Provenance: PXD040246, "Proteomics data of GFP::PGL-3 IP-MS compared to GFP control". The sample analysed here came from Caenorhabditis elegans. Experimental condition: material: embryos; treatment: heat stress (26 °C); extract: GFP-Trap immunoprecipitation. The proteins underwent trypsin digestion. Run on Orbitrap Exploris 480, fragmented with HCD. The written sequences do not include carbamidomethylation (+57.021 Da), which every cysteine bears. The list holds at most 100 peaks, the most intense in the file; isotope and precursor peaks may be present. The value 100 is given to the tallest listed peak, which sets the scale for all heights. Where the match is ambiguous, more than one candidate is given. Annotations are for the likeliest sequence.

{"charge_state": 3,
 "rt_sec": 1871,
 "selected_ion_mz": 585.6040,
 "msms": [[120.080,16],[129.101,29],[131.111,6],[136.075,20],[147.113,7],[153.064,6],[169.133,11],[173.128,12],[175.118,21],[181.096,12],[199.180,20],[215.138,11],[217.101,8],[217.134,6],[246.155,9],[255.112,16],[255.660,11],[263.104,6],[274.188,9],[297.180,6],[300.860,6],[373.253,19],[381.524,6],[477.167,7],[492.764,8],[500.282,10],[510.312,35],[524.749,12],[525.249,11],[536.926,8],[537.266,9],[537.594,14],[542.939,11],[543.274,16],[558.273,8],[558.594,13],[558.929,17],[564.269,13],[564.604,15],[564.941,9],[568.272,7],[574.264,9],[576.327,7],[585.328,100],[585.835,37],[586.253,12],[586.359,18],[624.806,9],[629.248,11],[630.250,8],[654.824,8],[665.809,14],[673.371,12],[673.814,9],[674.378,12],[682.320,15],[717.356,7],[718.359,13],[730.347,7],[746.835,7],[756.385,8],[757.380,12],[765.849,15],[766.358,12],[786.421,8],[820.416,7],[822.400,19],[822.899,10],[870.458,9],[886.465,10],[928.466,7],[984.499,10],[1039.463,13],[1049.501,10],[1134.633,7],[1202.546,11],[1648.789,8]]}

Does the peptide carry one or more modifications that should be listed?
Yes - oxidation on M1 and oxidation on M9.

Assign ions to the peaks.
510.312 [y4], 175.118 [y1], 136.075 [imm(Y)], 373.253 [y3], 120.080 [imm(F)], 564.604 [prec-CH4SO^3+ isotope], 682.320 [y11^2+], 564.269 [prec-CH4SO^3+], 181.096 [b2-CH4SO], 673.371 [y5], 524.749 [y8^2+], 255.660 [y4^2+], 525.249 [y8^2+ isotope], 984.499 [y8-CH4SO], 564.941 [prec-CH4SO^3+ 2nd isotope], 673.814 [y11-NH3^2+], 870.458 [y7-CH4SO], 624.806 [y10^2+], 274.188 [y2], 217.101 [a2], 820.416 [y6]

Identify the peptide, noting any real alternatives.
M[Oxidation]PFDTVNNM[Oxidation]YHVVR
Confidence: very strong

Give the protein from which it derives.
Tyramine beta-hydroxylase (tbh-1, Q9XTQ6), residues 285 to 298.

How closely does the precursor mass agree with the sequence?
m/z (calc) = 585.6045; error = -0.8 ppm.

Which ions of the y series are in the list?
y1, y2, y3, y4, y5, y6, y8, y10 and y11.